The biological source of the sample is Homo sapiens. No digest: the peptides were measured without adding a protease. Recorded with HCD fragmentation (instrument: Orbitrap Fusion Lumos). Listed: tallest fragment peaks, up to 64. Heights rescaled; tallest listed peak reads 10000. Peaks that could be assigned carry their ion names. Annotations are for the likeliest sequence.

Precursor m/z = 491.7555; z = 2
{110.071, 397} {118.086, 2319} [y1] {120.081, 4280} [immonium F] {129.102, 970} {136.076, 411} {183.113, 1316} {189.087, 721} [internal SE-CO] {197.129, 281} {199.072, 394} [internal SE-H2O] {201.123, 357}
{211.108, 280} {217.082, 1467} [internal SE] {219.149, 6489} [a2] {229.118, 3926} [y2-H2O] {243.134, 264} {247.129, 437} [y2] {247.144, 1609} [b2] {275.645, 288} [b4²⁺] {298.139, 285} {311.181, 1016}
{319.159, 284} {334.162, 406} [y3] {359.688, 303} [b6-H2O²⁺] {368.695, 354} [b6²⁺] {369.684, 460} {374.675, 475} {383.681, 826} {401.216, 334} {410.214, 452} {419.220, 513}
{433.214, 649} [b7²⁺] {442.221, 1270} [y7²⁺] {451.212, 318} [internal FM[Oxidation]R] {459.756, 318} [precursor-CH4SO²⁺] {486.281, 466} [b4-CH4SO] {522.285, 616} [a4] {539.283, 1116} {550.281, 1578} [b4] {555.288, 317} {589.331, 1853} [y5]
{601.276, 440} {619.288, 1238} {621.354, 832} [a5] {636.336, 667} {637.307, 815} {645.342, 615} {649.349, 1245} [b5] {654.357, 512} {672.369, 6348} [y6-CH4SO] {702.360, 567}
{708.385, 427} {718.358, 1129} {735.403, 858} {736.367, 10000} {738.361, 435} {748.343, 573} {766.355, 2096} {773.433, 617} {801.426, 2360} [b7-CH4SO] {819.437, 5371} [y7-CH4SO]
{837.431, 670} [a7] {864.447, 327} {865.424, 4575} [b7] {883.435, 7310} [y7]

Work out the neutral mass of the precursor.
Evaluating 2 × (m/z − 1.00728) gives 981.496 Da.

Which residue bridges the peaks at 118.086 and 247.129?
A residue mass of 129.043, that of glutamate (E), matches the observed gap of 129.043.

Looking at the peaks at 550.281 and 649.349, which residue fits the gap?
For a gap of 99.068, the match is valine (V), with residue mass 99.068.

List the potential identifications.
VFM[Oxidation]RVSEV (99%)

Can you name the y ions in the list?
y1, y2, y3, y5 and y7.

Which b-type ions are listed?
b2, b4, b5, b6 and b7.

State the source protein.
Transcriptional activator protein Pur-alpha (PURA, Q00577), residues 242 to 249.

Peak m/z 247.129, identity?
What appears at m/z 247.129 is y2, namely the last 2 residues (EV), charge 1+.